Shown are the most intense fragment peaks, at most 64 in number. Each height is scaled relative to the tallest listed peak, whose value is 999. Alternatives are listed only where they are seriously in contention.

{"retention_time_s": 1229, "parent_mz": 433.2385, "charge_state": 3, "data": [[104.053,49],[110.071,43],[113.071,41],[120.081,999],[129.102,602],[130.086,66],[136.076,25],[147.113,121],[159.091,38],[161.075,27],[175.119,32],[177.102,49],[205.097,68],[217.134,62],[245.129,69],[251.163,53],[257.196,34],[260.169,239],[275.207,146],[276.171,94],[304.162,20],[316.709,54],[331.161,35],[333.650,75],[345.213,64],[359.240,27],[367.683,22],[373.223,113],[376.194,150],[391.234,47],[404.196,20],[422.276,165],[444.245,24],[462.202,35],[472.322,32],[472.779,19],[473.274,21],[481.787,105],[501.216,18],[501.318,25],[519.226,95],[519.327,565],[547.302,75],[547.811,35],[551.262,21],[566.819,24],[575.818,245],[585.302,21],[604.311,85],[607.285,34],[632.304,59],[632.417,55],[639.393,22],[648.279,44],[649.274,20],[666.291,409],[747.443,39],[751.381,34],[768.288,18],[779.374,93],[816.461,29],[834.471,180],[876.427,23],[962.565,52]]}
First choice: FGMKSDLPFKK 99%
Modified residues: none; Formula: C61H96N14O15S; Cleavages seen: 10 of 10; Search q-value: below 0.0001; Protein match: NADH-quinone oxidoreductase subunit H (nuoH, B2ULY6); Observed mass: 1296.694 Da
Peak annotations:
M immonium 104.053
F immonium 120.081
y1-18 129.102
y1-17 130.086
y1 147.113
a2 177.102
b2 205.097
internal PF-28 217.134
internal PF 245.129
y2-18 257.196
y4(2+) 260.169
y2 275.207
internal FK 276.171
y5(2+) 316.709
internal KSD 331.161
b6(2+) 333.650
internal PFK 373.223
internal GMKS 404.196
y3 422.276
internal KSDL 444.245
internal MKSD 462.202
y8-18(2+) 472.779
y8-17(2+) 473.274
y8(2+) 481.787
y4-18 501.318
y4 519.327
y9(2+) 547.302
b5 551.262
y10(2+) 575.818
y5 632.417
b6-18 648.279
b6 666.291
y6 747.443
a7 751.381
b7 779.374
y7-18 816.461
y7 834.471
b8 876.427
y8 962.565

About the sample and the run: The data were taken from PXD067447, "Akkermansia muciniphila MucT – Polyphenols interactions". Sample from Akkermansia muciniphila ATCC BAA-835. Sample conditions: strain: MucT (ATCC BAA-835); material: cells; medium: basal medium; treatment: vehicle control; time: 21 h. Digestion enzyme: trypsin. How were the spectra acquired? On Orbitrap Exploris 480, using HCD.